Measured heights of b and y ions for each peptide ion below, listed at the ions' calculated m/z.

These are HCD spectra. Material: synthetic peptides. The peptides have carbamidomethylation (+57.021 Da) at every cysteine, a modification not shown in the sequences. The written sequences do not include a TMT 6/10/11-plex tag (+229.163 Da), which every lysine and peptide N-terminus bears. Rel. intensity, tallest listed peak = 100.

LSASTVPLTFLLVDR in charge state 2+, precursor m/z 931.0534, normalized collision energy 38
175.119 100 y1
290.146 9 y2
343.254 65 b1
389.214 7 y3
430.286 46 b2
501.323 28 b3
502.298 9 y4
588.355 31 b4
615.382 11 y5
680.895 1 y12^2
689.403 63 b5
762.451 6 y6
788.472 97 b6
863.499 7 y7
885.524 2 b7
976.583 3 y8
998.608 8 b8
1073.635 64 y9
1099.656 7 b9
1172.704 14 y10
1246.724 4 b10
1273.751 10 y11
1359.808 4 b11
1360.783 20 y12
1431.821 13 y13
1472.893 2 b12
1518.853 33 y14
1686.988 5 b14

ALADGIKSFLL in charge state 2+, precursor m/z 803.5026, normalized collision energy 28
301.207 14 b1
414.291 15 b2
485.328 11 b3
564.363 18 b7^2
600.355 62 b4
607.879 13 b8^2
681.413 50 b9^2
737.955 100 b10^2
770.461 6 b6
836.544 8 y5
1006.650 40 y7
1121.677 7 y8
1192.714 8 y9
1305.798 7 y10

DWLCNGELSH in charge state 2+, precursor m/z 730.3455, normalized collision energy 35
156.077 100 y1
243.109 47 y2
345.197 23 b1
356.193 8 y3
485.235 1 y4
531.276 19 b2
542.257 3 y5
644.361 27 b3
656.300 1 y6
804.391 12 b4
816.331 1 y7
918.434 8 b5
975.456 11 b6
1104.498 31 b7
1217.582 8 b8
1304.614 5 b9

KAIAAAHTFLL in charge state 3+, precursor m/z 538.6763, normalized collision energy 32
245.186 7 y2
294.218 2 b1^2
329.736 2 b2^2
386.278 3 b3^2
421.797 7 b4^2
457.315 23 b5^2
492.834 100 b6^2
561.363 18 b7^2
611.887 6 b8^2
913.624 2 b5
984.661 6 b6